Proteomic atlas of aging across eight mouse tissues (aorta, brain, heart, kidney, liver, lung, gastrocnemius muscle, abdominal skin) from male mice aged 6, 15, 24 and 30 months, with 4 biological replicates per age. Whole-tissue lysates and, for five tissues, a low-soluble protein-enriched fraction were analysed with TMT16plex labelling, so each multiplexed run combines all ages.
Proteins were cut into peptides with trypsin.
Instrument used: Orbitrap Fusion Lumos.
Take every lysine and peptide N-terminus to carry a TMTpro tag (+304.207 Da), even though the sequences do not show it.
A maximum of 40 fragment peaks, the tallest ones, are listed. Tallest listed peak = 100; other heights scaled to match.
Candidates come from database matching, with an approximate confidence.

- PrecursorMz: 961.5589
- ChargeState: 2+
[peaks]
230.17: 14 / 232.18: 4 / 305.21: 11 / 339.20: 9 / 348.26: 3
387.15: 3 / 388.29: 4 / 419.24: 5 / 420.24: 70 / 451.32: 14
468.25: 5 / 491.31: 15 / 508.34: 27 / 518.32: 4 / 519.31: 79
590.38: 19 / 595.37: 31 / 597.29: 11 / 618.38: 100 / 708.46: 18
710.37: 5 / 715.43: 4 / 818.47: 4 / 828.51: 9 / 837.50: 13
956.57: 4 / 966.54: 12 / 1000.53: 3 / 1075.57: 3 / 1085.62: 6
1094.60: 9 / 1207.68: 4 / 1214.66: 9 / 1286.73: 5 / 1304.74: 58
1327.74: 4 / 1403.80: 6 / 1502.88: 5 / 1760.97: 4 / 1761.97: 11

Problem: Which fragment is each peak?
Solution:
m/z 305.21: tag ion
m/z 339.20: internal PLQ
m/z 387.15: internal QEE
m/z 420.24: b1
m/z 451.32: y1
m/z 468.25: internal PLQE
m/z 491.31: a2
m/z 508.34: y2
m/z 519.31: b2
m/z 590.38: a3
m/z 595.37: y3
m/z 597.29: internal PLQEE
m/z 618.38: b3
m/z 708.46: y4
m/z 710.37: internal PLQEEL
m/z 715.43: b4
m/z 828.51: b5
m/z 837.50: y5
m/z 956.57: b6
m/z 966.54: y6
m/z 1085.62: b7
m/z 1094.60: y7
m/z 1207.68: y8
m/z 1214.66: b8
m/z 1286.73: y9-H2O
m/z 1304.74: y9
m/z 1327.74: b9
m/z 1403.80: y10
m/z 1502.88: y11

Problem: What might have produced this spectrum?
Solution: DVVPLQEELSGK, 0.99

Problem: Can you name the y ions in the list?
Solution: y1, y2, y3, y4, y5, y6, y7, y8, y9, y10 and y11.

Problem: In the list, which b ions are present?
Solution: b1, b2, b3, b4, b5, b6, b7, b8 and b9.

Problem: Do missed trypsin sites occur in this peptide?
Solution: None.

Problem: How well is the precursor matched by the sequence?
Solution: The deviation from the calculated m/z of 961.5581 is +0.8 ppm.